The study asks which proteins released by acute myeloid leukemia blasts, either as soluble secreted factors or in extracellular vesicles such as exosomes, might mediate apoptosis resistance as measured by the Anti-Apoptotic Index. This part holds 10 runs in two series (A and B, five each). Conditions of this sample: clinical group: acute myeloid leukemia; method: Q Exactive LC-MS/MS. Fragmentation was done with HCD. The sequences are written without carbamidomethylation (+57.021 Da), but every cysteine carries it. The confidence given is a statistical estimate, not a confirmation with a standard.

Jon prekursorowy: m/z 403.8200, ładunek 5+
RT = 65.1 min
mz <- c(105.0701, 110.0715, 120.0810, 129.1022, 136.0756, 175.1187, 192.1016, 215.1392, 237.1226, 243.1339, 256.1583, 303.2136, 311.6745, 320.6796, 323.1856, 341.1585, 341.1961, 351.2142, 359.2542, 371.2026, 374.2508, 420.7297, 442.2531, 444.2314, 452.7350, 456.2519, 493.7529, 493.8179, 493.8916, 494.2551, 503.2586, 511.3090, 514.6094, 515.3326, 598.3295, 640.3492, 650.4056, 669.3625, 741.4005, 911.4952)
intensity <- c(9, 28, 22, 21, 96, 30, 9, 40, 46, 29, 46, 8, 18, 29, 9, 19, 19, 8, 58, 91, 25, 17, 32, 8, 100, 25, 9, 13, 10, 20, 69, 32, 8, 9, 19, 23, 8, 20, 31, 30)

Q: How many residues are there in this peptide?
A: Length: 17 residues.

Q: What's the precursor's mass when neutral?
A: Applying (m/z − 1.00728) × 5 yields 2014.064 Da.

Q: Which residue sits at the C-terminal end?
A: The residue is arginine (R).

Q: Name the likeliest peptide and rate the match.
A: LENVIRDAVTYTEHAKR
Conf.: 99%

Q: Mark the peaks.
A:
immonium H: 110.0715
immonium Y: 136.0756
y1: 175.1187
a2: 215.1392
b2: 243.1339
y4^2+: 256.1583
y2: 303.2136
y5-H2O^2+: 311.6745
y5^2+: 320.6796
y6^2+: 371.2026
y3: 374.2508
b7^2+: 420.7297
y7^2+: 452.7350
y8-H2O^2+: 494.2551
y8^2+: 503.2586
y4: 511.3090
y5: 640.3492
y6: 741.4005
b8: 911.4952